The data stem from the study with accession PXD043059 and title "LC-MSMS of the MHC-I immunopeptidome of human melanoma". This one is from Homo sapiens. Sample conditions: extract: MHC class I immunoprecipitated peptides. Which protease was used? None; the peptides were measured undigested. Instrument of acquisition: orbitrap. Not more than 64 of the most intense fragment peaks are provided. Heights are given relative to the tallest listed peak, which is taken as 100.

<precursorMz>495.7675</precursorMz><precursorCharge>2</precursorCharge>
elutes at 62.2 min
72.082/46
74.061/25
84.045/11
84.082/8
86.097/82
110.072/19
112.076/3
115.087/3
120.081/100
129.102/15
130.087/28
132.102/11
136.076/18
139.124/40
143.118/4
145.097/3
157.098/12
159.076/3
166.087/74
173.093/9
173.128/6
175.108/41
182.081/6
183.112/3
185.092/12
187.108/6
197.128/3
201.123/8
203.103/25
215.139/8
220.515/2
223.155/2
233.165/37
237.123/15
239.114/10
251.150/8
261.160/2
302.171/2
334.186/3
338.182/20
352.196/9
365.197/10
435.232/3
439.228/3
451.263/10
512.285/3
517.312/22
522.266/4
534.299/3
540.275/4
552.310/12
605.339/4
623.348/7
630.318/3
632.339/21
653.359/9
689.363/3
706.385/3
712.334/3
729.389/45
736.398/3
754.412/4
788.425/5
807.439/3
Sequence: TTVTHITAF
Conf.: 0.98
PTMs: none | Chemical formula: C45H71N11O14 | Calculated mass: 989.5182 Da | Mass error: +2.3 ppm | Intensity explained: 63% | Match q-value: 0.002 | Measured neutral mass: 989.520 Da | Residues the ladder does not order: T4-H5
Ions assigned: y1 +F at 166.087 | y2 +A at 237.123 | y4 +IT at 451.263 | y6 +TH at 689.363 | y7 +V at 788.425 | b2 +TT at 203.103 | b3 +V at 302.171 | b5 +TH at 540.275 | b6 +I at 653.359 | b7 +T at 754.412 | b2-H2O at 185.092 | b5-H2O at 522.266 | b7-H2O at 736.398 | b8-H2O at 807.439 | a1 at 74.061 | a2 at 175.108 | a5 at 512.285 | int. TA-CO at 145.097 | int. TA at 173.093 | int. TV-CO at 173.128 | int. TV-H2O at 183.112 | int. IT-H2O at 197.128 | int. TV at 201.123 | int. IT at 215.139 | int. HI-CO at 223.155 | int. TH at 239.114 | int. HI at 251.150 | int. THI-H2O at 334.186 | int. VTH at 338.182 | int. THI at 352.196 | int. TVTH at 439.228 | imm(V) at 72.082 | imm(L/I) at 86.097 | imm(H) at 110.072 | imm(F) at 120.081